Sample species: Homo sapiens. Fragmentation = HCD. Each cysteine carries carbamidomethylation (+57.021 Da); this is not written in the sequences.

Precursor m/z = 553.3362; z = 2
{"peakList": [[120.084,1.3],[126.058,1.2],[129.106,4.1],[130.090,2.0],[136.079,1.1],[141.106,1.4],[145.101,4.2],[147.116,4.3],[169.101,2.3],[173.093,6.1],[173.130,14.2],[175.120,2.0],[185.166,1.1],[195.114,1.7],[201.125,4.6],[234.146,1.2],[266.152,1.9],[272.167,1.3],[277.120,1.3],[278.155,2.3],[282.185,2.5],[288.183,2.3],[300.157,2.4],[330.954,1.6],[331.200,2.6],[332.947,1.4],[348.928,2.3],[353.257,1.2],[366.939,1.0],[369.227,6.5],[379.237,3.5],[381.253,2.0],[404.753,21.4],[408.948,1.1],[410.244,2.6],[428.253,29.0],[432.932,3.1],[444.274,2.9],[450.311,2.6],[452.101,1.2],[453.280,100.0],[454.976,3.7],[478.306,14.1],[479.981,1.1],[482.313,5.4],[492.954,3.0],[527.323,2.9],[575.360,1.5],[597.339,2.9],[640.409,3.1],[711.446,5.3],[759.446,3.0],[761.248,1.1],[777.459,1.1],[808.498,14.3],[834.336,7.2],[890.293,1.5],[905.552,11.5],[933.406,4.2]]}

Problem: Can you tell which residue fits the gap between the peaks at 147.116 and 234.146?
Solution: Observed difference: 87.030. Matching residue: serine (S). Residue mass: 87.032.

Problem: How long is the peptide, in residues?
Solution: A total of 11 residues.

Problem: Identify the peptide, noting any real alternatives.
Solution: SLPPALVPPSK
Assignment confidence: high, 99%

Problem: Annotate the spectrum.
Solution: y1-NH3 at 130.090, y1 at 147.116, a2 at 173.130, internal PP at 195.114, b2 at 201.125, y2 at 234.146, internal PPA at 266.152, internal PAL at 282.185, y3 at 331.200, internal LPPA at 379.237, internal PALV at 381.253, y8++ at 404.753, y4-H2O at 410.244, y4 at 428.253, y9-H2O++ at 444.274, y9++ at 453.280, internal PPALV at 478.306, y5 at 527.323, internal PPALVP at 575.360, y6 at 640.409, y7 at 711.446, y8 at 808.498, y9 at 905.552

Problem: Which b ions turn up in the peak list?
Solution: b2.